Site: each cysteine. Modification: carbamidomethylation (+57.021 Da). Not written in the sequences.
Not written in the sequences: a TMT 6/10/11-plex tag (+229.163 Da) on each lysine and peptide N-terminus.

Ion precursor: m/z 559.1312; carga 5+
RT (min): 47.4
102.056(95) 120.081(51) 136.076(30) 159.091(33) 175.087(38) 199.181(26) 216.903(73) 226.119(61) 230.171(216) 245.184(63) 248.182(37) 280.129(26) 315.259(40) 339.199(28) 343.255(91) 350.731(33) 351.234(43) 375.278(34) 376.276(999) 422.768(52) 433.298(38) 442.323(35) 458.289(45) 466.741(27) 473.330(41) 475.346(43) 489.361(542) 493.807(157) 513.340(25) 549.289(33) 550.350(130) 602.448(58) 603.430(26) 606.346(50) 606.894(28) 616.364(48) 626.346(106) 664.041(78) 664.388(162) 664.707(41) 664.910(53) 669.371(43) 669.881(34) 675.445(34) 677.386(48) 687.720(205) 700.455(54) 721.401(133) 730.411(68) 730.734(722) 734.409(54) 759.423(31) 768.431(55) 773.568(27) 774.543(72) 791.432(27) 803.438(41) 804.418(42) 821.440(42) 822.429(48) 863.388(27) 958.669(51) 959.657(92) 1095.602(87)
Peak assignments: 376.276 = y1 +K, 489.361 = y2 +I, 245.184 = y2++, 602.448 = y3 +I, 422.768 = b3++ +KQE, 458.289 = b4++ +A, 493.807 = b5++ +A, 550.350 = b6++ +I, 606.894 = b7++ +L, 626.346 = b12+++, 664.041 = b13+++ +I, 687.720 = b14+++ +A, 1095.602 = b15++ +E, 730.734 = b15+++, 768.431 = b16+++ +I, 102.056 = imm(E), 136.076 = imm(Y), 230.171 = cleaved tag
ID: KQEAAILDYDRDIAEIIK
Reliability: 99%
Next best: nothing close
Mods: only the fixed ones | Formula: C117[13C]12H214N27[15N]3O37 | Monoisotopic mass: 2790.6100 Da | Matched intensity: 62% | Bond coverage: 11 of 17 | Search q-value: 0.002 | Precursor neutral mass: 2790.620 Da | Residues whose order the peaks leave open: K1-E3, D8-D12

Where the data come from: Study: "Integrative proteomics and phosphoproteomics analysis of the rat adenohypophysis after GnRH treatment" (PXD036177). Sample species: Rattus norvegicus. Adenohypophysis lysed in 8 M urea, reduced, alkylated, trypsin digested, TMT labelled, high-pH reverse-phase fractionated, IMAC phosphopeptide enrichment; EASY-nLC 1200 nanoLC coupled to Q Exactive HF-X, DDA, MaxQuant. Experimental condition: material: adenohypophysis; multiplexed conditions: negative control and GnRH (gonadorelin) treated. The proteins underwent trypsin digestion. Fragmentation used: HCD.